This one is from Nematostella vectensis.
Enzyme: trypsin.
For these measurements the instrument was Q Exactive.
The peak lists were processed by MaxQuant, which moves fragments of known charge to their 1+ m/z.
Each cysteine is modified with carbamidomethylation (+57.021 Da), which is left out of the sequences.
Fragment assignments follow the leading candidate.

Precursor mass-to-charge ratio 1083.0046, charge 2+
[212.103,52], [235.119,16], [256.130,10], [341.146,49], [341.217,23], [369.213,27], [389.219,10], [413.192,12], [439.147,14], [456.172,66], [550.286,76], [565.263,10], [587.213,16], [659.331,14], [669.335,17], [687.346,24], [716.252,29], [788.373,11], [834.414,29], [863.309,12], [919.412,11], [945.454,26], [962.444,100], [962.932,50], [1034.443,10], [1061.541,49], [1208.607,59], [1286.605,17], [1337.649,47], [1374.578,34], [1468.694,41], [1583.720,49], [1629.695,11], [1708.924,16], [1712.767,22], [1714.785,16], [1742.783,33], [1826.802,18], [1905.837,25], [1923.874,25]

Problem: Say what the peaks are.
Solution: {"y5": 550.286, "y6 +H": 687.346, "y7 +F": 834.414, "y9 +VQ": 1061.541, "y10 +F": 1208.607, "y11 +E": 1337.649, "y11²⁺": 669.335, "y12 +M": 1468.694, "y13 +D": 1583.720, "y15 +NE": 1826.802, "y16 +P": 1923.874, "b15": 1712.767, "y8-NH3": 945.454, "y16-H2O": 1905.837, "b6-NH3": 565.263, "PN internal": 212.103, "HP internal": 235.119, "PTG internal": 256.130, "PNE internal": 341.146, "PTGI internal": 369.213, "QFH internal": 413.192, "PNED internal": 456.172, "PNEDM internal": 587.213, "PNEDME internal": 716.252}

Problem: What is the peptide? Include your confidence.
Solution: AGLPNEDMEFVQFHPTGIY
Assignment confidence: firm, 99%